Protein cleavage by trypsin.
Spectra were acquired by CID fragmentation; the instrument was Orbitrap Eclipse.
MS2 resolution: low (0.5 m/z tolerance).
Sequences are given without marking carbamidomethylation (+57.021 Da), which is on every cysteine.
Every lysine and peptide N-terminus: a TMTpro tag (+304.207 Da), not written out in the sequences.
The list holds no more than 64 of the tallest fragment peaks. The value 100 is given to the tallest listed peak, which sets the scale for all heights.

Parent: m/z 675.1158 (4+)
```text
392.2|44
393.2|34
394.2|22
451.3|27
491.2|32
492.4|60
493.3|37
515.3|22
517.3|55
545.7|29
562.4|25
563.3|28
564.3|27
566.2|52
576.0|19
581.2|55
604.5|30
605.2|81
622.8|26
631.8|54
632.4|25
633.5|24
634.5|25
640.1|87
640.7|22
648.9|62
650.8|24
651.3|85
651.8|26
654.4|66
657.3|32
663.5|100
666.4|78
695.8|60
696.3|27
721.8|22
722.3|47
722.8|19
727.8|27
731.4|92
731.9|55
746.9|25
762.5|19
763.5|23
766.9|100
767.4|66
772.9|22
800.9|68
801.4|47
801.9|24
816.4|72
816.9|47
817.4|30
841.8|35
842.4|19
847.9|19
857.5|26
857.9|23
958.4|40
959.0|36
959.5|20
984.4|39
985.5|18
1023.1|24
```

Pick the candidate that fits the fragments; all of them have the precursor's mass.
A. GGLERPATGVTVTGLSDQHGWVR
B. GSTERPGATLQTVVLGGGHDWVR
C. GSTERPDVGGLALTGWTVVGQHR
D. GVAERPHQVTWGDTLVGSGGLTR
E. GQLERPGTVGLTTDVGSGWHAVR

GGLERPATGVTVTGLSDQHGWVR (A). Count the b and y ions that match: 15 for A, 4 for B, 3 for C, 7 for D and 4 for E.

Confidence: 99%
Interpreted peaks: y4 at 517.3, y5 at 654.4, y8 at 984.4, b12 2+ at 722.3, b13 2+ at 772.9, b14 2+ at 800.9, b15 2+ at 857.9, b17 2+ at 958.4, b13-H2O 2+ at 763.5